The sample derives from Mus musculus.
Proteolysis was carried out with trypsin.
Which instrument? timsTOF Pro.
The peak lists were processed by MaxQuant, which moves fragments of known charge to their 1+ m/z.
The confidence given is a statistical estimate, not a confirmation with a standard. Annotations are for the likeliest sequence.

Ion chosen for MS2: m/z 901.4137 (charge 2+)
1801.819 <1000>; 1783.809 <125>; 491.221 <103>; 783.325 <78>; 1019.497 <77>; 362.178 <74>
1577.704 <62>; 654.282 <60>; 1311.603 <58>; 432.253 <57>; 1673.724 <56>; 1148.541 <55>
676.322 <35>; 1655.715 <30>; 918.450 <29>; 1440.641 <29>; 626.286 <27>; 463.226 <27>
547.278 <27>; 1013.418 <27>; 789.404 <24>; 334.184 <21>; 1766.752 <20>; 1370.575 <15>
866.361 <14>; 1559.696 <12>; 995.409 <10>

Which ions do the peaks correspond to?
{"y3 +ERK": 432.253, "y4 +D": 547.278, "y5 +E": 676.322, "y6 +L": 789.404, "y7 +E": 918.450, "y8 +T": 1019.497, "y9 +E": 1148.541, "y10 +Y": 1311.603, "y11 +E": 1440.641, "y12 +H": 1577.704, "b3 +(pyro)-QLH": 362.178, "b4 +E": 491.221, "b5 +Y": 654.282, "b6 +E": 783.325, "b8 +TE": 1013.418, "b11 +LED": 1370.575, "b13 +ER": 1655.715, "y12-H2O": 1559.696, "b7-H2O": 866.361, "b8-H2O": 995.409, "a3": 334.184, "a4": 463.226, "a5": 626.286, "prec": 1801.819}

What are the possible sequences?
(pyro)-QLHEYETELEDERK
Confidence: confident

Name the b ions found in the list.
b3, b4, b5, b6, b8, b11 and b13.